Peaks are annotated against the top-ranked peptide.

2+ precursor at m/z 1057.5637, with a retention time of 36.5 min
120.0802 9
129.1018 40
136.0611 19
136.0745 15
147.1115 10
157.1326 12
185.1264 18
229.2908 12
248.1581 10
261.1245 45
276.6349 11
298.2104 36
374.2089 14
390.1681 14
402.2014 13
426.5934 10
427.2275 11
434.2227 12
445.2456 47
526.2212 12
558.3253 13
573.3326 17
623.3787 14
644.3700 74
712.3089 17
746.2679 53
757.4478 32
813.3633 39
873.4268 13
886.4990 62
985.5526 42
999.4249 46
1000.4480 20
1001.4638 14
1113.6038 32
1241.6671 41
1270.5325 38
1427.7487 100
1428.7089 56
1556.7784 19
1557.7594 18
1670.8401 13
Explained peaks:
m/z 147.11: y(1) +K
m/z 573.33: y(5)
m/z 644.37: y(6) +A
m/z 757.45: y(7) +I
m/z 886.50: y(8) +E
m/z 985.55: y(9) +V
m/z 1113.60: y(10) +Q
m/z 1241.67: y(11) +Q
m/z 1427.75: y(13) +GE
m/z 1556.78: y(14) +E
m/z 185.13: b(2) +AL
m/z 298.21: b(3) +L
m/z 445.25: b(4) +M[Oxidation]
m/z 558.33: b(5) +L
m/z 873.43: b(8) +EGE
m/z 129.10: y(1)-H2O
m/z 427.23: b(4)-H2O
m/z 157.13: a(2)
m/z 261.12: int. LM[Oxidation]
m/z 374.21: int. LLM[Oxidation]
m/z 390.17: int. M[Oxidation]LE
Proposed peptide: ALLM[Oxidation]LEGEQQVEIAQQVAK, probability 0.99
Chemical formula: C91H156N24O31S
Monoisotopic mass: 2113.1089 Da
Precursor error: +1.9 ppm
Bond coverage: 13 of 18
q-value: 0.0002
Source protein: Probable chromosome-partitioning protein ParB (parB, Q9KNG7)
Protein positions: 198-216
Species: Vibrio cholerae
Precursor neutral mass: 2113.113 Da

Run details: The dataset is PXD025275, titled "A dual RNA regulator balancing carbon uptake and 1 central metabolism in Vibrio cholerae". Species: Vibrio cholerae O1 biovar El Tor str. N16961. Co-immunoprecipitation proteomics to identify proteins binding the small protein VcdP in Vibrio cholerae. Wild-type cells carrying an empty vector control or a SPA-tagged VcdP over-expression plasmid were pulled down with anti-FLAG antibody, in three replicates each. Sample details: material: cell lysate immunoprecipitate; genotype: wild type with SPA-tagged vcdP over-expression plasmid; treatment: anti-FLAG pull-down; medium: LB; time: mid-log phase. Proteins were digested with trypsin. The mass spectrometer used was Q Exactive Plus, with HCD as the fragmentation method.